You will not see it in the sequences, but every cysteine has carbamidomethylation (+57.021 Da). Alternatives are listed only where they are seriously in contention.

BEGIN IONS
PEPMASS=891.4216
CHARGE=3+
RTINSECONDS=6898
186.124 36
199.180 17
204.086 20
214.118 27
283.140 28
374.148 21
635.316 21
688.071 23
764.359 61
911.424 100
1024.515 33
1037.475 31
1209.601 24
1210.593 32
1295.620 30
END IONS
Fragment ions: 635.316 y6 | 764.359 y7 | 911.424 y8 | 1024.515 y9 | 1209.601 y11 | 214.118 b2 | 374.148 b3 | 186.124 a2
Candidates:
- NVCVTLYGDGAANQGQLFEATNMAK (0.90)
Molecular formula: C113H178N32O39S2
Explained intensity: 64%
Cleavages seen: 7 of 24
Measured neutral mass: 2671.243 Da

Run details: Taxon: Caenorhabditis elegans. The sample: material: whole animals, neuronal proteins labelled by TurboID; genotype: pan-neuronal pkc-1(A160E) gain of function; pan-neuronal TurboID; time: young adult; extract: streptavidin-enriched proteins, total peptides. Protein digestion was performed with trypsin. The mass spectrometer used was Q Exactive HF, with HCD as the fragmentation method.